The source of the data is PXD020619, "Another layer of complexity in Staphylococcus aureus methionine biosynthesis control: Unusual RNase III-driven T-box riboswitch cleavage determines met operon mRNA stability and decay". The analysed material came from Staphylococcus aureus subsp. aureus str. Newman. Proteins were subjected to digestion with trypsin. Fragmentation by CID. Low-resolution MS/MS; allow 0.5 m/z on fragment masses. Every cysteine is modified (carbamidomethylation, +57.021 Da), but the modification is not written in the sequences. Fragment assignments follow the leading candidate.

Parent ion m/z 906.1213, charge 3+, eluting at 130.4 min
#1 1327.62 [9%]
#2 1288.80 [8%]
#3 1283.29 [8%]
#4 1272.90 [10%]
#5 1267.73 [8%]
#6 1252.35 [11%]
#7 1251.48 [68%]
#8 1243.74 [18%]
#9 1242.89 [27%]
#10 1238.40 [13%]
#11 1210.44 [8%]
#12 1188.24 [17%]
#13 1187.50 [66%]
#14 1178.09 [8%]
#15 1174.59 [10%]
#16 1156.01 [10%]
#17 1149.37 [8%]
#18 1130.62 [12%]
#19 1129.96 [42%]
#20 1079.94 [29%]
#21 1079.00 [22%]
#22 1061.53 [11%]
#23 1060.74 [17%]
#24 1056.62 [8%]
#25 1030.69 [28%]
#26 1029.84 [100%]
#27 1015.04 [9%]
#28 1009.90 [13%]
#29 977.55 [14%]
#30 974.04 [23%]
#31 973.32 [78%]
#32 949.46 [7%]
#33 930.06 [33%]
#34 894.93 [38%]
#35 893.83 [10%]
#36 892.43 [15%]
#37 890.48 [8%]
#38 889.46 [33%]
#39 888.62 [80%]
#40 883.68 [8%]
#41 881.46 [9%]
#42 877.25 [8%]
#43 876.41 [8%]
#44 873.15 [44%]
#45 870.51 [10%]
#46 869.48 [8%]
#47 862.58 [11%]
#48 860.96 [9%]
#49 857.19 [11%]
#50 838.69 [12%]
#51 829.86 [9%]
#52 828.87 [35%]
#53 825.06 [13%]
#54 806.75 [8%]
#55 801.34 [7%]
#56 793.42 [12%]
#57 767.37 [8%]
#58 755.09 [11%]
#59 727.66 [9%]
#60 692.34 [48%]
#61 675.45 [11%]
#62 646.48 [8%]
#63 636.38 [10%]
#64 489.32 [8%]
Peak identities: y5 (636.38), y8 (977.55), y8++ (489.32), y12++ (727.66), y14++ (873.15), y16++ (973.32), y17++ (1029.84), y18++ (1079.00), y19++ (1129.96), y20++ (1187.50), y21++ (1251.48), b15++ (870.51), y20-H2O++ (1178.09)
Best match: TNQDTVLSIYQSFELPEDDSR(+10.01)IK(+8.01), strong
PTMs: a heavy SILAC label on R21 and a heavy SILAC label on K23; Precursor error: +2.3 ppm; Backbone bonds with an ion: 10 of 22; Order not fixed by the main ion series: T1-N2, S8-I9, Y10-Q11, S12-L15, P16-D18, D19-K23